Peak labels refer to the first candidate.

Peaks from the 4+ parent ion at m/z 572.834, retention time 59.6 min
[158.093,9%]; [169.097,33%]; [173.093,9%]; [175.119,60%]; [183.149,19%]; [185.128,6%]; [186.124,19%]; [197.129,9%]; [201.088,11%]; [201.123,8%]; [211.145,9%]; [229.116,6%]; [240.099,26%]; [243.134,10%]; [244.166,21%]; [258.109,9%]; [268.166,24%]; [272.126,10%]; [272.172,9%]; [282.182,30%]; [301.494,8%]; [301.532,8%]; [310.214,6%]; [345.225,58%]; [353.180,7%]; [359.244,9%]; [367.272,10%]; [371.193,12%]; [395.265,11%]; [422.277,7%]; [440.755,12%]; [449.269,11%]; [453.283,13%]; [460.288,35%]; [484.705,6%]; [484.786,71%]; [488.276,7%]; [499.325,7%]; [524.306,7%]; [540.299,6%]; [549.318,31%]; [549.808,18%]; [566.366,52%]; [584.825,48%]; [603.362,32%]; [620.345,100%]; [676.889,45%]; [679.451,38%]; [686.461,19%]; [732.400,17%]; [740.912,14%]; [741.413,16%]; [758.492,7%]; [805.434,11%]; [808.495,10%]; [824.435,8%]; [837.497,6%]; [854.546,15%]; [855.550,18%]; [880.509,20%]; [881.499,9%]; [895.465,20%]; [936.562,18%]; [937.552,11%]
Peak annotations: y1-NH3 158.093; internal PA 169.097; internal AE-CO 173.093; y1 175.119; internal AL 185.128; internal VP 197.129; internal AE 201.088; internal ID-CO 201.123; internal ID 229.116; internal EQ-H2O 240.099; internal IE 243.134; internal EQ 258.109; b2-NH3 268.166; internal AAE 272.126; internal PAL 282.182; y3 345.225; internal IEQ-H2O 353.180; internal IEQ 371.193; internal PALI 395.265; y8-NH3++ 440.755; y8++ 449.269; b4 453.283; y9++ 484.786; internal PALIE 524.306; y10-H2O++ 540.299; b5 566.366; y11++ 584.825; y12++ 620.345; y13++ 676.889; b6 679.451; y14-NH3++ 732.400; y14++ 740.912; y14++ isotope 741.413; y15++ 805.434; b7 808.495; y8-NH3 880.509
Likeliest peptide: K(+57.02)VPALIEQLAAEAPARIDAVR (uncertain, 50%) / (+57.02)-KVPALIEQLAAEAPARIDAVR (outside chance, 35%)

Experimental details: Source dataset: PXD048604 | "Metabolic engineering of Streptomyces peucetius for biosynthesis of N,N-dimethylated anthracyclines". The sample material stems from Streptomyces peucetius subsp. caesius. Protein cleavage by trypsin. Fragmentation was carried out by HCD, with Q Exactive HF as the instrument.